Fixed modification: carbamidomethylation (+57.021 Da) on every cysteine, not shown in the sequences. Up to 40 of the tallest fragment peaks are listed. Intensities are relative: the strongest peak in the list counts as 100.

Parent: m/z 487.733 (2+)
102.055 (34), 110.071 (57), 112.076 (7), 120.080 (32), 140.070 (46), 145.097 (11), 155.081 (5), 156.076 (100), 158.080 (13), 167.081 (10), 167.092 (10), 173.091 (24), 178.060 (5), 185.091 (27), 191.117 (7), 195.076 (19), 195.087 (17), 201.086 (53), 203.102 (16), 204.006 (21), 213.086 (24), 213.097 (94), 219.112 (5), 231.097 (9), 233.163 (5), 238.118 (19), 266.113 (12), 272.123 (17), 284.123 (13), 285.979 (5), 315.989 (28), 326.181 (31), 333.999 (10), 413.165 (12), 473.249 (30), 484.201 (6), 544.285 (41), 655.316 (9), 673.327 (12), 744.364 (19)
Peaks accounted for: 156.076: y1 +H | 213.097: y2 +G | 326.181: y3 +L | 473.249: y4 +F | 544.285: y5 +A | 673.327: y6 +E | 744.364: y7 +A | 231.097: b2 +ET | 195.087: y2-H2O | 655.316: y6-H2O | 213.086: b2-H2O | 284.123: b3-H2O | 413.165: b4-H2O | 484.201: b5-H2O | 102.055: a1 | 203.102: a2 | 145.097: internal TA-CO | 155.081: internal TA-H2O | 173.091: internal TA | 191.117: internal AF-CO | 201.086: internal AE | 219.112: internal AF | 272.123: internal AEA | 110.071: imm H | 120.080: imm F
Leading candidate: ETAEAFLGH (0.99)
Matched intensity: 74% | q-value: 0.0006 | Observed mass: 973.451 Da

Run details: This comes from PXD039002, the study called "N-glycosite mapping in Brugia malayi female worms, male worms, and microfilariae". The material is from Brugia malayi. Sample details: material: whole worms; time: adult female; treatment: PNGase F deglycosylation in 18O water; extract: total tryptic peptides (no enrichment). The enzyme used for digestion was trypsin. Note that the data were acquired on Q Exactive with HCD fragmentation.